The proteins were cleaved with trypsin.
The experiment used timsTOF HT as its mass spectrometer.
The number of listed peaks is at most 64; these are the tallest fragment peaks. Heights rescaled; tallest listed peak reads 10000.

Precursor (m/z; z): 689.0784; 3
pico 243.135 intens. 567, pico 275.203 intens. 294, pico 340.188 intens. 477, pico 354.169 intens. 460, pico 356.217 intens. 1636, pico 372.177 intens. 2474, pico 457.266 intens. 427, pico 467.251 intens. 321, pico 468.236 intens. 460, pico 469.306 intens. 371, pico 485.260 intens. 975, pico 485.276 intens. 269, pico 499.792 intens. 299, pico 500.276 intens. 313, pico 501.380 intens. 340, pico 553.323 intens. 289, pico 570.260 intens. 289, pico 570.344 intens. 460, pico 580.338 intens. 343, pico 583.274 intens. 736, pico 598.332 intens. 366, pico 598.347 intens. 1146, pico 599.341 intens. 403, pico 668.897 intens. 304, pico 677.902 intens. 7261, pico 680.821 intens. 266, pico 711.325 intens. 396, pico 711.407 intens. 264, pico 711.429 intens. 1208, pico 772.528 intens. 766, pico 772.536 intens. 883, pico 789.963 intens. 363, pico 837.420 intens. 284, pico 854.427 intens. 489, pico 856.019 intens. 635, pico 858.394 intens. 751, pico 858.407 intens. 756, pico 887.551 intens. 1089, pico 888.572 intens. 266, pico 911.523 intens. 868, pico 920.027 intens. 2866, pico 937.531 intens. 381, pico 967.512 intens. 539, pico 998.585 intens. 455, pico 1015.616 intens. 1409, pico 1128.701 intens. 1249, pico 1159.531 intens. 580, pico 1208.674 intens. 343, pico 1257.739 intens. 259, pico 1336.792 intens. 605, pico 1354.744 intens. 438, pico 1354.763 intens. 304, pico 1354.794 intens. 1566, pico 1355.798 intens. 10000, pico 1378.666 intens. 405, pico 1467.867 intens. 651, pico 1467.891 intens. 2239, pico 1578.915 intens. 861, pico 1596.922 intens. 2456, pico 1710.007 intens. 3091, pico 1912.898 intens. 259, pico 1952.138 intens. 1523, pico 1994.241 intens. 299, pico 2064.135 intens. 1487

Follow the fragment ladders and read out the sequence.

The precursor is at m/z 689.0784, its charge is 3+, and its neutral mass is 2064.213 Da.

y ions in order from the C-terminus, measured from water plus a proton (19.018):
y2 275.203: +256.185 = maybe K + K
y4 501.380: +226.177 = maybe L/I + L/I
y? 772.528: +271.148 = a gap consistent with D + R
y? 887.551: +115.023 = D
y? 1015.616: +128.065 = Q
y? 1128.701: +113.085 = L/I
y? 1257.739: +129.038 = E
y? 1354.794: +97.055 = P
y? 1467.867: +113.073 = L/I
y? 1596.922: +129.055 = E
y? 1710.007: +113.085 = L/I
y? 1952.138: +242.131 = a gap consistent with E + L/I, or K + N
What is left from the last y ion to MH+: 113.08 = L/I

b ions: N-terminus first, starting mass one proton (1.007):
b? 356.217: +355.210 = residues not identified by this step
b? 469.306: +113.089 = L/I
b? 598.347: +129.041 = E
b? 711.429: +113.082 = L/I
b? 937.531: +226.102 = a gap consistent with E + P

Partial sequence: L{242.131}LELPELQD{271.148}{226.177}{256.185}. Read L as L or I.

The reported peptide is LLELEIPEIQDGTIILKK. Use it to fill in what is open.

242.131 = LE (calculated 242.127)
271.148 = GTI (calculated 271.153)
226.177 = IL (calculated 226.168)
256.185 = KK (calculated 256.190)
Its calculated mass is 2064.208 Da, and the precursor gives 2064.213.

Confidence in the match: 0.99
Peaks accounted for:
ion	m/z
int(LE)	243.135
y2	275.203
int(EIP)	340.188
int(ELE-H2O)	354.169
b3	356.217
int(ELE)	372.177
b4	469.306
int(LELE)	485.260
y9-NH3 2+	499.792
y4	501.380
b5-H2O	580.338
int(PEIQD)	583.274
b5	598.347
y12-H2O 2+	668.897
y12 2+	677.902
b6	711.429
y7	772.528
y14-H2O 2+	789.963
y8	887.551
y16-NH3 2+	911.523
y16 2+	920.027
b8	937.531
y9-NH3	998.585
y9	1015.616
y10	1128.701
y11	1257.739
y12-H2O	1336.792
y12	1354.794
y13	1467.867
y14-H2O	1578.915
y14	1596.922
y15	1710.007
y17	1952.138